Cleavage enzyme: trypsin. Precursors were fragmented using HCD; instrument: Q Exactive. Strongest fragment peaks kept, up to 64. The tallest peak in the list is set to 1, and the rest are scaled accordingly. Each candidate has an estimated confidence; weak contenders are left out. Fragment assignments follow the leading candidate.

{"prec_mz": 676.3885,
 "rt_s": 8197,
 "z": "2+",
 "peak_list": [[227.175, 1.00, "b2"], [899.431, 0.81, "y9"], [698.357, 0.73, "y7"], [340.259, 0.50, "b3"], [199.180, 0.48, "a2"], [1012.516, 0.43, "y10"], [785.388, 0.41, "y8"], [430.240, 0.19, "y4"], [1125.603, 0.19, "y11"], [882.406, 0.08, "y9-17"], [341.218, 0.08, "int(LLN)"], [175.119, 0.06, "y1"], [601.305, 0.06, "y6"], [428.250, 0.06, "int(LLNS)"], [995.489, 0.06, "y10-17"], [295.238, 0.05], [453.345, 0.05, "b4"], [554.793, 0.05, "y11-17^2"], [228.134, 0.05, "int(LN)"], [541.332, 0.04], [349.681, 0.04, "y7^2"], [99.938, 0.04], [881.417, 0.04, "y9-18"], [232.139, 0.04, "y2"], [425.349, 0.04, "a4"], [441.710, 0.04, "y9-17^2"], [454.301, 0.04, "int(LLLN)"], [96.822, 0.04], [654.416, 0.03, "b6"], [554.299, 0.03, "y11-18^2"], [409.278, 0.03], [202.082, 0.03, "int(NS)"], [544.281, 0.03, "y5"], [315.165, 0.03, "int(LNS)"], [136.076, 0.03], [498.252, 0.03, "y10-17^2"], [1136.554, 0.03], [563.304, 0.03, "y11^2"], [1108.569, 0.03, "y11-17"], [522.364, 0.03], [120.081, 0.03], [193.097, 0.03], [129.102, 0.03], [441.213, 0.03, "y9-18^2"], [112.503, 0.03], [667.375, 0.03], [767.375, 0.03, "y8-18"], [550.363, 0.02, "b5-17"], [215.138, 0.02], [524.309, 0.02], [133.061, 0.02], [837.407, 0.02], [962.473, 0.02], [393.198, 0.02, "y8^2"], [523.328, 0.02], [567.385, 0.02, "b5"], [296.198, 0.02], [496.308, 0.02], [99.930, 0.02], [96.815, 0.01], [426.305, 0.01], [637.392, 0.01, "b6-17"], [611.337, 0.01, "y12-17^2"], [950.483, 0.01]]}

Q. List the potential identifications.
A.
1. LLLLNSPGNPTGR: 99%

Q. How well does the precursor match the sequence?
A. Theory gives m/z 676.3883; the error is then +0.4 ppm.

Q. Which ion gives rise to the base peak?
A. Assignment for m/z 227.175: b2, i.e. the first 2 residues (LL), charge 1+.

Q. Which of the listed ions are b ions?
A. b2, b3, b4, b5 and b6.